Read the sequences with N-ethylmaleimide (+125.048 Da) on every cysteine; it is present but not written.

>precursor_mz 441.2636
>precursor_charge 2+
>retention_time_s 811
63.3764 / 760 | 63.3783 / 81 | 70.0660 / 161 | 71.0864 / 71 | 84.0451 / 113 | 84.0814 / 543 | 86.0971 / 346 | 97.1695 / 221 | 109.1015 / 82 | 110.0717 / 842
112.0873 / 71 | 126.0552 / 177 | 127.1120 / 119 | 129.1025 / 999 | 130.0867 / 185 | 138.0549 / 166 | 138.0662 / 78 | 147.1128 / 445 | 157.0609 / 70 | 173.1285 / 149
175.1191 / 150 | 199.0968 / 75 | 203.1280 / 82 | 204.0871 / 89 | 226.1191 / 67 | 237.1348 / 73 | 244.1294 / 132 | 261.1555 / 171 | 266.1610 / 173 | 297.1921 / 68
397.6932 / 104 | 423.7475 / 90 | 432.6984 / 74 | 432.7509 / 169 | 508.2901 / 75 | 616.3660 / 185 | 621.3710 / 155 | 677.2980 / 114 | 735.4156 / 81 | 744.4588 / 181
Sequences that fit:
1. HKELLNK | 99%
Mods: none
Molecular formula: C39H68N12O11
Calculated monoisotopic mass: 880.5131 Da
Error: -0.5 ppm
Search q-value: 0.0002
Observed mass: 880.513 Da
Order taken from the database: E3-L4
What each peak is:
- y1, 147.1128
- y2, 261.1555
- y5, 616.3660
- y6, 744.4588
- b2, 266.1610
- b4, 508.2901
- b5, 621.3710
- b6, 735.4156
- y1-18, 129.1025
- y1-17, 130.0867
- y2-17, 244.1294
- prec-17(2+), 432.7509
- immonium E-18, 84.0451
- immonium K-17, 84.0814
- immonium L/I, 86.0971
- immonium H, 110.0717

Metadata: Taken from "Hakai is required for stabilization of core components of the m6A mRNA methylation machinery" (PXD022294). Biological source: Drosophila melanogaster. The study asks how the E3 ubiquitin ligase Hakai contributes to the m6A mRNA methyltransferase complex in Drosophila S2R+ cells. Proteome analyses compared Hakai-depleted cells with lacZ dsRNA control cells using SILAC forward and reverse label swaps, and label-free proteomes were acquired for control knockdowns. Sample details: strain: S2R+; material: cells; genotype: control knockdown (lacZ dsRNA). Digestion of the proteins employed trypsin. Note that the data were acquired on Q Exactive Plus with HCD fragmentation.